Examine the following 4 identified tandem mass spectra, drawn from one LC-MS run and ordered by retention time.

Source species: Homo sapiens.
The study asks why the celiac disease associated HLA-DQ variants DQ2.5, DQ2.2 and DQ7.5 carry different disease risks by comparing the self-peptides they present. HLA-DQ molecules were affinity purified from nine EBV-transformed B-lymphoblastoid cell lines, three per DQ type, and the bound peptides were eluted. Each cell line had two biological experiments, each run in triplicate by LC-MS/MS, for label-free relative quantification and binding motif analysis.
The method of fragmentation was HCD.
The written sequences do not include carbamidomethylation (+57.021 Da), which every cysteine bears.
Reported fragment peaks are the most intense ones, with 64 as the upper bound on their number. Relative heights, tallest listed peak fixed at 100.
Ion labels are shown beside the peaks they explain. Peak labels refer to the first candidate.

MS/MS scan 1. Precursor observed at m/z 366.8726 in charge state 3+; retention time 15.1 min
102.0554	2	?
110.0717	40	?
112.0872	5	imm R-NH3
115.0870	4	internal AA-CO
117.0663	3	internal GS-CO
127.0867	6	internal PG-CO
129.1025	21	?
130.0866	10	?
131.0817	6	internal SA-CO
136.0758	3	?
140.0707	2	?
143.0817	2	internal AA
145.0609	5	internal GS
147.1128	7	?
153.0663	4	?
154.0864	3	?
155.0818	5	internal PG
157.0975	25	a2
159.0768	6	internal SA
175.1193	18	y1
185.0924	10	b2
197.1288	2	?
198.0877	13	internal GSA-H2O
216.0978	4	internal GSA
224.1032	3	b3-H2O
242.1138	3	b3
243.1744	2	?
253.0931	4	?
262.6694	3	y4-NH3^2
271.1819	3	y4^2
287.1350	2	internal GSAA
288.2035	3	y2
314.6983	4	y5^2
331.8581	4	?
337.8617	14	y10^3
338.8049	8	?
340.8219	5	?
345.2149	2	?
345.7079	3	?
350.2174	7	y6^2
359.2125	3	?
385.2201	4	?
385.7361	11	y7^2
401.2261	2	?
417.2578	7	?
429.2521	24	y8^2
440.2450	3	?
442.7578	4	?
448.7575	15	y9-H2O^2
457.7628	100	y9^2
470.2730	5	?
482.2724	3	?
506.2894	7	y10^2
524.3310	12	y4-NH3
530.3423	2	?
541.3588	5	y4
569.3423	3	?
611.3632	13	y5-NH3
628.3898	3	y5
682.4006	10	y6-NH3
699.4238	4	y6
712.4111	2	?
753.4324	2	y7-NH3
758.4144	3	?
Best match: SPGSAASPRLR
Match confidence: 99%
PTMs: none
Mass error: +1.6 ppm
Intensity explained: 69%
Bond coverage: 9 of 10
Measured neutral mass: 1097.596 Da

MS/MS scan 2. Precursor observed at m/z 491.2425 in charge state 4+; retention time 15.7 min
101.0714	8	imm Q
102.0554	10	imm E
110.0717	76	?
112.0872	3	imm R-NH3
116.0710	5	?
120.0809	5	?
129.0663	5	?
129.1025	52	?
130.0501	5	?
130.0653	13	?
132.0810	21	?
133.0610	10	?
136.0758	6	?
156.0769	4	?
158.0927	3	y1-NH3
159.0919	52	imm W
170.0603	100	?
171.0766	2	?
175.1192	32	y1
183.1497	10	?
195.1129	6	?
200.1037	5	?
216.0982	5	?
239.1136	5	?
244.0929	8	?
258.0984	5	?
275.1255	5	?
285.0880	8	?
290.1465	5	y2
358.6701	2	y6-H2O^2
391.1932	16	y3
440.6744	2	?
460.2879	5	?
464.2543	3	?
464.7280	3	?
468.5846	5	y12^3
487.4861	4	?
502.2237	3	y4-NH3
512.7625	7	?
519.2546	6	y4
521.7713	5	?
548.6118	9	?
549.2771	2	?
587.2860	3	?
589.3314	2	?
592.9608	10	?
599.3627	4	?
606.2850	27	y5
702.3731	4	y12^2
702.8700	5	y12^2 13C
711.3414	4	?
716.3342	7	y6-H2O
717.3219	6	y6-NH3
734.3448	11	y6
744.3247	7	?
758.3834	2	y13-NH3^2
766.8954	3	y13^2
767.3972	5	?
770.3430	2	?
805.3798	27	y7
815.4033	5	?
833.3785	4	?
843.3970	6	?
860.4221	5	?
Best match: WDQETRNVKAQSQTDR
Match confidence: 99%
PTMs: none
Mass error: +2.9 ppm
Intensity explained: 34%
Bond coverage: 9 of 15
Measured neutral mass: 1960.941 Da

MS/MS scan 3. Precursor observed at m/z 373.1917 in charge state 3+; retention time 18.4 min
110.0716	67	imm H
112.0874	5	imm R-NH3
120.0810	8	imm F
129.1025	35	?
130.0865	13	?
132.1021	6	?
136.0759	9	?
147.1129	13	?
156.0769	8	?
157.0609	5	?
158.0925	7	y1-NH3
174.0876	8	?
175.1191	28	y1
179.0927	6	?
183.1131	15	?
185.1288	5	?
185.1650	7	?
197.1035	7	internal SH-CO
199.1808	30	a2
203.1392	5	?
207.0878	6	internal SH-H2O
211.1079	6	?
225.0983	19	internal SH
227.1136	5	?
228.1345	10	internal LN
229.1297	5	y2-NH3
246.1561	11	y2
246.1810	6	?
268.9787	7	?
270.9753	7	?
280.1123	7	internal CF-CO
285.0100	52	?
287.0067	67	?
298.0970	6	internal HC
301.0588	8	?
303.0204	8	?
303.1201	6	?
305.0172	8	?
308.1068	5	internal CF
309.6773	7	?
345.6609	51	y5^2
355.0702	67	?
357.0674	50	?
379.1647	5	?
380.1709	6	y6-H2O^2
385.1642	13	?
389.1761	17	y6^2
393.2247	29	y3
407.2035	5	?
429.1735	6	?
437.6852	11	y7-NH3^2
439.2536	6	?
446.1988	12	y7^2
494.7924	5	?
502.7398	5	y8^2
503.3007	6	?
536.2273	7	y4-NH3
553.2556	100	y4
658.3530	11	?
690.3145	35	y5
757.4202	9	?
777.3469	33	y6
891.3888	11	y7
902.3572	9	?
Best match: ILNSHCFAR
Match confidence: 99%
PTMs: only the fixed ones
Mass error: +3.1 ppm
Intensity explained: 51%
Bond coverage: 8 of 8
Measured neutral mass: 1116.553 Da

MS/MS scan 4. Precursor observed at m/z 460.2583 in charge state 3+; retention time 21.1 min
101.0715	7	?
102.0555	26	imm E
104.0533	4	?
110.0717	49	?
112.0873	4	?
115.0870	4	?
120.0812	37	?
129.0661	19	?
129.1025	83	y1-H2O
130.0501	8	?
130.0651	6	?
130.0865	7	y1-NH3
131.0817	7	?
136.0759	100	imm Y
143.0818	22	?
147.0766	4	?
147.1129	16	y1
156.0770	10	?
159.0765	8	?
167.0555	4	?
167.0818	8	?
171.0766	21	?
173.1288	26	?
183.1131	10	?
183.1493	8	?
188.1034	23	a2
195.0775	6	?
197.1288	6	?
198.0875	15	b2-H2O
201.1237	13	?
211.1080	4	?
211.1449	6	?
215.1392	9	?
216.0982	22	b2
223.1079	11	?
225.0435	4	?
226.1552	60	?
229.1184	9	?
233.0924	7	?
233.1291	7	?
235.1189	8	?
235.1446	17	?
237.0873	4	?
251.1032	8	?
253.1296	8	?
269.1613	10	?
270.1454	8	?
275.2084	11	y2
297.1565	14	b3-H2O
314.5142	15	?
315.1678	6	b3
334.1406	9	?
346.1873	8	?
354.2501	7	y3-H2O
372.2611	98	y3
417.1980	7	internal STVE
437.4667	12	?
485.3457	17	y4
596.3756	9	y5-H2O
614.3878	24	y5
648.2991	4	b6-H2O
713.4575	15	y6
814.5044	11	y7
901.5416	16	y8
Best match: NTVYSTVEIPKK
Match confidence: 99%
PTMs: none
Mass error: +1.9 ppm
Intensity explained: 51%
Bond coverage: 10 of 11
Measured neutral mass: 1377.753 Da